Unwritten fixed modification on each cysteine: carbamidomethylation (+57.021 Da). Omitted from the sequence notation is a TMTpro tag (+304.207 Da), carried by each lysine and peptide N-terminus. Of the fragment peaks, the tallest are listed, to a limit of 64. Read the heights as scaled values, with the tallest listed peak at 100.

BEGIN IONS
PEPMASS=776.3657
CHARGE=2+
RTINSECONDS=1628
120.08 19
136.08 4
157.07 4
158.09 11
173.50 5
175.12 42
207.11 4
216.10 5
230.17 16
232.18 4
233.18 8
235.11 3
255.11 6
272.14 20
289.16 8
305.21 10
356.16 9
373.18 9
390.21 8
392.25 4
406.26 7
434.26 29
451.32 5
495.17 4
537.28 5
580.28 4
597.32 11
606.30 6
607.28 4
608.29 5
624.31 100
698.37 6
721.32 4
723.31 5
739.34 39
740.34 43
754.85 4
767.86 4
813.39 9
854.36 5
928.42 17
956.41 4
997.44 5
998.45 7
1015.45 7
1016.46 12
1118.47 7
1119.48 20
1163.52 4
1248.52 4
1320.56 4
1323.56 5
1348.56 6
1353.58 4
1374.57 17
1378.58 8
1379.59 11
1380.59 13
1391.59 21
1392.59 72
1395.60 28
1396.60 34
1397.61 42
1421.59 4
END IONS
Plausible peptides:
#1 EYTDDSFTNR (99%)
Molecular formula: C60[13C]7H99N15[15N]2O25 | Monoisotopic mass: 1550.7174 Da | Bond coverage: 9 of 9 | From protein: Ceruloplasmin (Cp, P13635) | Protein's organism: Rattus norvegicus
Fragment annotation:
120.08	immonium F
136.08	immonium Y
158.09	y1-17
175.12	y1
207.11	int. SF-28
216.10	int. TN
235.11	int. SF
272.14	y2-17
289.16	y2
305.21	cleaved tag
373.18	y3-17
390.21	y3
406.26	a1
434.26	b1
495.17	int. YTDD
537.28	y4
597.32	b2
606.30	y5-18
607.28	y5-17
624.31	y5
698.37	b3
721.32	y6-18
739.34	y6
813.39	b4
854.36	y7
928.42	b5
997.44	b6-18
1015.45	b6
1118.47	y9

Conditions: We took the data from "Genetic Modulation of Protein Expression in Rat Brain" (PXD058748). This one is from Rattus norvegicus. Sample conditions: material: whole brain. Proteins were cut into peptides with trypsin. Acquisition details: instrument Orbitrap Fusion, fragmentation HCD.